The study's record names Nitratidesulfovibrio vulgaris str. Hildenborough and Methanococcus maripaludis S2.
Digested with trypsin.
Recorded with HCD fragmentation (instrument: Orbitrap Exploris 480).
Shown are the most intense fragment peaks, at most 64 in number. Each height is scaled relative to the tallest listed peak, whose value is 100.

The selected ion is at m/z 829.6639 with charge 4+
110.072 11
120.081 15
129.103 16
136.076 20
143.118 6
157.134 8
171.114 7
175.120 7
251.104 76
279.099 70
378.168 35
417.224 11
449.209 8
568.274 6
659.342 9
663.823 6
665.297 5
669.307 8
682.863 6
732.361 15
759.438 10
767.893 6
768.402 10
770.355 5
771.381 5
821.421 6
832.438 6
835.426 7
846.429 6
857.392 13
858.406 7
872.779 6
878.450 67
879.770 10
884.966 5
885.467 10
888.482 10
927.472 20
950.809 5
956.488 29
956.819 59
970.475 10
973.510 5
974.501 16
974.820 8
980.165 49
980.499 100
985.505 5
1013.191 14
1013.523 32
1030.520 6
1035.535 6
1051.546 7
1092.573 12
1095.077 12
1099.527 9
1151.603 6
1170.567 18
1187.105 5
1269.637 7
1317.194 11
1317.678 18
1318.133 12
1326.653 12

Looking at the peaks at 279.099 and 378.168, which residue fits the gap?
The gap amounts to 99.069; the matching residue is valine (V) at residue mass 99.068.

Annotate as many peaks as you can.
y(1) (175.120) | y(3) (417.224) | y(5) (669.307) | y(6) (770.355) | y(7) (857.392) | y(8) (970.475) | y(9) (1099.527) | y(10) (1170.567) | y(12) (1326.653) | y(12)++ (663.823) | y(13)++ (732.361) | y(14)++ (767.893) | y(21)++ (1151.603) | y(22)++ (1187.105) | y(24)++ (1317.194) | y(24)+++ (878.450) | y(25)+++ (927.472) | y(26)+++ (956.488) | y(27)+++ (980.165) | y(28)+++ (1013.191) | b(2) (279.099) | b(3) (378.168) | b(4) (449.209) | b(12) (1269.637) | b(6)-H2O (665.297) | a(2) (251.104) | internal VA-CO (143.118) | internal VA (171.114) | imm H (110.072) | imm F (120.081) | imm Y (136.076) | y(14)++ isotope (768.402) | y(26)+++ isotope (956.819) | y(27)+++ isotope (980.499) | y(28)+++ isotope (1013.523)

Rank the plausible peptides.
1. DYVASFPYAAIARDQLAHGVAELSTHDNQR (confidence 0.99)

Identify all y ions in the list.
y1, y3, y5, y6, y7, y8, y9, y10, y12, y13, y14, y21, y22, y24, y25, y26, y27 and y28.

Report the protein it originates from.
ABC transporter, periplasmic substrate-binding protein (DVU_3162, Q725I7, Nitratidesulfovibrio vulgaris), residues 363 to 392.

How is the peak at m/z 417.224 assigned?
The peak at m/z 417.224 is y(3): the last 3 residues (NQR), charge 1+.

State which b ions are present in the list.
b2, b3, b4 and b12.